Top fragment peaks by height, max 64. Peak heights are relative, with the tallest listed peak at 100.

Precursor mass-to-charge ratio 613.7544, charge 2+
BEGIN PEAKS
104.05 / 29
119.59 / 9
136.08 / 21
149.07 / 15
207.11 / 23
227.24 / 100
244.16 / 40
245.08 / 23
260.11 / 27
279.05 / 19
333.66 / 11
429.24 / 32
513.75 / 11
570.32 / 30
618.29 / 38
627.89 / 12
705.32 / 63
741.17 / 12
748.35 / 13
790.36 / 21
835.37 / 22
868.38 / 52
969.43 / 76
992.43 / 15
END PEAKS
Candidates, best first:
1. EC[Methylthio]ISSQSSDPK, good, 90%
Intensity explained: 13%
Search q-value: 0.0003
From protein: Transcription factor IIIB 90 kDa subunit (BRF1, Q92994)
Neutral mass: 1225.494 Da
Order not shown by the fragments: E1-C2, S5-D9, P10-K11
Marked peaks: 244.16 [y2 +PK], 748.35 [y7], 835.37 [y8 +S], 279.05 [b2 +EC[Methylthio]]

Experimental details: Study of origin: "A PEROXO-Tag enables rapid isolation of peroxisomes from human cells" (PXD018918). Species: Homo sapiens. Sample details: strain: HEK293T; material: whole-cell lysate; extract: none (whole-cell digest); pool: Control-PEROXO and HA-PEROXO cells combined, high pH fractionated. Peptides were generated by digestion with trypsin. The instrument in this experiment was Q Exactive HF-X.